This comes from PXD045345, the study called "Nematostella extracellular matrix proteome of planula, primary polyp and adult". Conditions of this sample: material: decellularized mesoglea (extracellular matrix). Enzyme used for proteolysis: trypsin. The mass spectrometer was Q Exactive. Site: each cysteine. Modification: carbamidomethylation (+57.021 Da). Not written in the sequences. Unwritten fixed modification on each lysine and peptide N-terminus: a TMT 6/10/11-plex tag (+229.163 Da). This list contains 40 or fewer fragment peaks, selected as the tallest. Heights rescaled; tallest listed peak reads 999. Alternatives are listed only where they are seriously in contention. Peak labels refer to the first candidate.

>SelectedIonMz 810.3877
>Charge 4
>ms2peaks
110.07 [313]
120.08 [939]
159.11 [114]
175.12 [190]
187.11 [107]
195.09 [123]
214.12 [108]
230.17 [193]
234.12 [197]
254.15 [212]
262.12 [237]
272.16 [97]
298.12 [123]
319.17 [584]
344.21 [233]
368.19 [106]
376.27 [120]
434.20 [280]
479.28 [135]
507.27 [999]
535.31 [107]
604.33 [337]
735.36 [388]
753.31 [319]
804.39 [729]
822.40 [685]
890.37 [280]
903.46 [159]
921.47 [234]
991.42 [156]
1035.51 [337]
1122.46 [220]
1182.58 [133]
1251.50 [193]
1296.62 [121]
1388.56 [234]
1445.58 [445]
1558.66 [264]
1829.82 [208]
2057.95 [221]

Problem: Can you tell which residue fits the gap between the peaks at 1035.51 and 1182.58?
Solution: Measured gap 147.07 versus residue mass 147.07: a match to phenylalanine (F).

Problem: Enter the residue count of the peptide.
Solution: Residue count: 28.

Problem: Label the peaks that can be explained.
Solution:
mz,ion
110.07,immonium H
120.08,immonium F
159.11,SV-28 internal
175.12,y1
187.11,SV internal
195.09,GH internal
214.12,VN internal
230.17,tag ion
234.12,NF-28 internal
254.15,IGT-18 internal
262.12,NF internal
272.16,IGT internal
319.17,y3
344.21,b1
434.20,y4
479.28,a2
507.27,b2
604.33,b3
735.36,b4
753.31,y7
804.39,b5-18
822.40,b5
890.37,y8
903.46,b6-18
921.47,b6
991.42,y9
1035.51,b7
1122.46,y10
1182.58,b8
1251.50,y11
1296.62,b10
1388.56,y12
1445.58,y13
1558.66,y14
1829.82,y17

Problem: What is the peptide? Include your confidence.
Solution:
* NYPMSVNFGGIGTIIGHEMTHGFDDSGR - very high, 99%

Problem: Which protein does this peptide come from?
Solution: Endothelin-converting enzyme 1 (NEMVEDRAFT_v1g105766, A7S632), residues 508 to 535.

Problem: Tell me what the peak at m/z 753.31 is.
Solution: The peak at m/z 753.31 is assigned to y7, which represents the last 7 residues (GFDDSGR), charge 1+.

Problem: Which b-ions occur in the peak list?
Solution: b1, b2, b3, b4, b5, b6, b7, b8 and b10.